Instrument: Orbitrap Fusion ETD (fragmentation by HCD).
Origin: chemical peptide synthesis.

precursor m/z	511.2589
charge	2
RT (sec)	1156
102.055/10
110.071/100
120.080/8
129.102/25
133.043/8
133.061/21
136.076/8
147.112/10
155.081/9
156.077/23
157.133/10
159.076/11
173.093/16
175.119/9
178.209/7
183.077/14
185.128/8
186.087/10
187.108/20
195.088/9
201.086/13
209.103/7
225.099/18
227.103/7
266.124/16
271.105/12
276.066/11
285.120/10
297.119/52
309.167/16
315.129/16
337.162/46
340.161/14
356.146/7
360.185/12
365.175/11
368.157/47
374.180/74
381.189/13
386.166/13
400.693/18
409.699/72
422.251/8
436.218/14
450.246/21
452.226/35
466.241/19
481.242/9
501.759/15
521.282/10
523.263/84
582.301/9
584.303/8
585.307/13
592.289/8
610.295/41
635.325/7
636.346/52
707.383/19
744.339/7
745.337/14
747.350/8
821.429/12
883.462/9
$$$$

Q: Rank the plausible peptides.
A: EANALAAGHPA (99%)

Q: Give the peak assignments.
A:
102.06 → a(1)
110.07 → imm H
157.13 → int. AL-CO
173.09 → a(2)
183.08 → b(2)-H2O
185.13 → int. AL
186.09 → int. AN
187.11 → y(2)
195.09 → int. GH
201.09 → b(2)
266.12 → int. AGH
297.12 → b(3)-H2O
315.13 → b(3)
337.16 → int. AAGH
368.16 → b(4)-H2O
381.19 → y(4)
386.17 → b(4)
409.70 → b(9)-NH3++
452.23 → y(5)
481.24 → b(5)-H2O
523.26 → y(6)
636.35 → y(7)
707.38 → y(8)
821.43 → y(9)

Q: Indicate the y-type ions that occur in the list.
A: y2, y4, y5, y6, y7, y8 and y9.

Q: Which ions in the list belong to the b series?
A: b2, b3 and b4.

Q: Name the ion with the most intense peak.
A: m/z 110.071 is imm H: the immonium ion of histidine.